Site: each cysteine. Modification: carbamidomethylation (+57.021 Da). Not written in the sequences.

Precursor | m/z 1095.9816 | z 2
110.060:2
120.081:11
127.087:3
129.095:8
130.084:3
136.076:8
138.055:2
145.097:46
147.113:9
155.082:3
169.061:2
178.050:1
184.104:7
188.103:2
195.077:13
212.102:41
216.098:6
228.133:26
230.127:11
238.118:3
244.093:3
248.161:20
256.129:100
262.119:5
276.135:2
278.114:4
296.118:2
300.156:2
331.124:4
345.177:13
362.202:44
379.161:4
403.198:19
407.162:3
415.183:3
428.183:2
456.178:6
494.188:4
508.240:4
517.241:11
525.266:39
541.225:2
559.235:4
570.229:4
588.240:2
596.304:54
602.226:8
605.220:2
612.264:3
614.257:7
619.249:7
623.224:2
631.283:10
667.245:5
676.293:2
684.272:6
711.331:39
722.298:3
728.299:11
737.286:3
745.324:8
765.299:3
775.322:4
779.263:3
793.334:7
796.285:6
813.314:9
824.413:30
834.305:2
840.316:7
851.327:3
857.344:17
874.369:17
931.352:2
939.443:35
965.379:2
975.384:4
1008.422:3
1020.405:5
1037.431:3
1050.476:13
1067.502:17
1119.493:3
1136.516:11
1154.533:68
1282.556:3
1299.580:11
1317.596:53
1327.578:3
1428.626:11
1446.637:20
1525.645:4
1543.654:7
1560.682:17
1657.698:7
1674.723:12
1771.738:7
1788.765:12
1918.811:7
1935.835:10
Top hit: (+26.02)-TQFNNNEYSQDLDAYNTK (about even, 55%)
Fragment matches:
- y1 +K, 147.113
- y2 +T, 248.161
- y3 +N, 362.202
- y4 +Y, 525.266
- y5 +A, 596.304
- y6 +D, 711.331
- y7 +L, 824.413
- y8 +D, 939.443
- y9 +Q, 1067.502
- y10 +S, 1154.533
- y11 +Y, 1317.596
- y12 +E, 1446.637
- y13 +N, 1560.682
- y14 +N, 1674.723
- y15 +N, 1788.765
- y16 +F, 1935.835
- b2 +(+26.02)-TQ, 256.129
- b3 +F, 403.198
- b4 +N, 517.241
- b5 +N, 631.283
- b6 +N, 745.324
- b7 +E, 874.369
- b8 +Y, 1037.431
- y1-NH3, 130.084
- y3-NH3, 345.177
- y4-NH3, 508.240
- y9-NH3, 1050.476
- y10-H2O, 1136.516
- y11-H2O, 1299.580
- y12-H2O, 1428.626
- y13-NH3, 1543.654
- y14-NH3, 1657.698
- y15-NH3, 1771.738
- y16-NH3, 1918.811
- b2-H2O, 238.118
- b5-NH3, 614.257
- b6-NH3, 728.299
- b7-NH3, 857.344
- b8-NH3, 1020.405
- a2, 228.133
- internal-SQ-CO, 188.103
- internal-SQ, 216.098
- internal-NE, 244.093
- internal-FN, 262.119
- internal-QF, 276.135
- internal-YN, 278.114
- internal-LDA, 300.156
- internal-SQD, 331.124
- internal-YSQ, 379.161
- internal-DLDA, 415.183
- internal-NEYS, 494.188
- Imm-F, 120.081
- Imm-Y, 136.076

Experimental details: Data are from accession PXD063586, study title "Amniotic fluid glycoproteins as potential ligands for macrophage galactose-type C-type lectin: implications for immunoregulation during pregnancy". The sample under study is from Homo sapiens. Sample details: material: amniotic fluid. Peptides were produced with trypsin as the protease. Mass spectrometer: Orbitrap Exploris 480.